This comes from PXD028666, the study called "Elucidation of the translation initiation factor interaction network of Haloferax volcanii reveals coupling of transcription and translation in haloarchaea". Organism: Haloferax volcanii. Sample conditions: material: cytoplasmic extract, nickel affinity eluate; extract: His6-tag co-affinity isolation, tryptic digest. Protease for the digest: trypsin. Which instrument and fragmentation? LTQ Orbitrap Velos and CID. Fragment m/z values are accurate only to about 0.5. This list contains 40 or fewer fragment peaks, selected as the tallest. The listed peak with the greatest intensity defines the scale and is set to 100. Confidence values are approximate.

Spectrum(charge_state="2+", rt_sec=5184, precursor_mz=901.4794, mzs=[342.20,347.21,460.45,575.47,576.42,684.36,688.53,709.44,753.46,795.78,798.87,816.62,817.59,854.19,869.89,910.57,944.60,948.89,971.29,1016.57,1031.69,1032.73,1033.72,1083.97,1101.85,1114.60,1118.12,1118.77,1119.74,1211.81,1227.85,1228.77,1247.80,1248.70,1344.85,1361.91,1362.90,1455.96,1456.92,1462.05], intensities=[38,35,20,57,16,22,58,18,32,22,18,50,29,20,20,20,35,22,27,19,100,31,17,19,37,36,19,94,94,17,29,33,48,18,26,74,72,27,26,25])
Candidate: VLEVNESSQQIDLSIK [very strong, 99%]
Modifications: none
Theoretical neutral mass: 1800.9469 Da
Mass error: -1.5 ppm
Bonds covered: 12 of 15
Neutral mass: 1800.944 Da
Annotation: 342.20: b3+, 347.21: y3+, 460.45: y4+, 575.47: y5+, 576.42: y5+ isotope, 684.36: b6+, 688.53: y6+, 753.46: b7-H2O+, 795.78: y14++, 816.62: y7+, 817.59: y7+ isotope, 944.60: y8+, 1031.69: y9+, 1032.73: y9+ isotope, 1114.60: b10+, 1118.77: y10+, 1227.85: b11+, 1247.80: y11+, 1248.70: y11+ isotope, 1344.85: y12-NH3+, 1361.91: y12+, 1362.90: y12+ isotope, 1455.96: b13+, 1456.92: b13+ isotope